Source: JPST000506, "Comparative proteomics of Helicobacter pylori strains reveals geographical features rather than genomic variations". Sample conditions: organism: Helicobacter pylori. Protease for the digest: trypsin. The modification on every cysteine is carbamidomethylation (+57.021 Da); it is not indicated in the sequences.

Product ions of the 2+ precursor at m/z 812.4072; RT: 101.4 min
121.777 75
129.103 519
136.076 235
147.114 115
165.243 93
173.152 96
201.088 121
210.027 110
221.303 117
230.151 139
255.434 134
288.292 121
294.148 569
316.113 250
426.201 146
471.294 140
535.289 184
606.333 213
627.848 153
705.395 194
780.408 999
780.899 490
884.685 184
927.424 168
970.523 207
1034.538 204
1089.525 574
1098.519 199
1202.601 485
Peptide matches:
#1 KAENFAEEVALQM(ox)K, probability 0.99
Modified residues: oxidation on M13; Molecular formula: C70H114N18O24S; Precursor mass error: +1.5 ppm; Share of listed intensity explained: 65%; Backbone bonds with an ion: 7 of 13; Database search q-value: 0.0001; Protein match: Elongation factor Ts (tsf, P55975); Organism: Helicobacter pylori; Residues the ladder does not order: K1-F5, A6-E8
Assigned peaks: y1-H2O = 129.10 | y1 = 147.11 | y2-CH4SO = 230.15 | y2 = 294.15 | b4-NH3 = 426.20 | y4-CH4SO = 471.29 | y4 = 535.29 | y5 = 606.33 | y6 = 705.40 | precursor-CH4SO^2 = 780.41 | y9-CH4SO = 970.52 | y9 = 1034.54 | b10 = 1089.53 | b11 = 1202.60